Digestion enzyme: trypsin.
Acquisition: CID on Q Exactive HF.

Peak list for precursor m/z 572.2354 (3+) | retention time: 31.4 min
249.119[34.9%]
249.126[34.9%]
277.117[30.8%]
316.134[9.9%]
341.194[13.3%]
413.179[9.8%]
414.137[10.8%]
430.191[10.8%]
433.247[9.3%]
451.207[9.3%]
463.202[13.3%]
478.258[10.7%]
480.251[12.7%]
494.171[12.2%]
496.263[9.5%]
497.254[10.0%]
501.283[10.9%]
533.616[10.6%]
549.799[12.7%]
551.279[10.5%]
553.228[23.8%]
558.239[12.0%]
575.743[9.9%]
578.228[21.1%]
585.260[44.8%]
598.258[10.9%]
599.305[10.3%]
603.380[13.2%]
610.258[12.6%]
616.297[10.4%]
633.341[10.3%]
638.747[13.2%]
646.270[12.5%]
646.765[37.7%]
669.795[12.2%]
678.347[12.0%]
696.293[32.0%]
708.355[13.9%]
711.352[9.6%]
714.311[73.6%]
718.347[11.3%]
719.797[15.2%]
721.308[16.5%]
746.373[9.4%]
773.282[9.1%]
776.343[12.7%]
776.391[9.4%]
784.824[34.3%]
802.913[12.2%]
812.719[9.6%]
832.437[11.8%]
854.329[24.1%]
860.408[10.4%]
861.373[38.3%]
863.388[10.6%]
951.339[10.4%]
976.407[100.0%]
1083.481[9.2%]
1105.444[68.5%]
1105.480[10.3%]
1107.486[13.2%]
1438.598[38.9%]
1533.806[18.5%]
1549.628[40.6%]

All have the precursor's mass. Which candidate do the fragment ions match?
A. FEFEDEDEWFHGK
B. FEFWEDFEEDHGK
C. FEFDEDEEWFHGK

The peptide is FEFWEDFEEDHGK (B). Matched b and y ions stand at 6 for A, 13 for B and 5 for C.

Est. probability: 0.99
Peaks accounted for: 249.126: a2+, 277.117: b2+, 341.194: y3+, 553.228: y9++, 578.228: internal FWED, 585.260: y5+, 610.258: b4+, 646.270: y10++, 696.293: y6-H2O+, 714.311: y6+, 719.797: y11++, 721.308: b5-H2O+, 854.329: b6+, 861.373: y7+, 976.407: y8+, 1105.444: y9+, 1438.598: y11+, 1549.628: y12-H2O+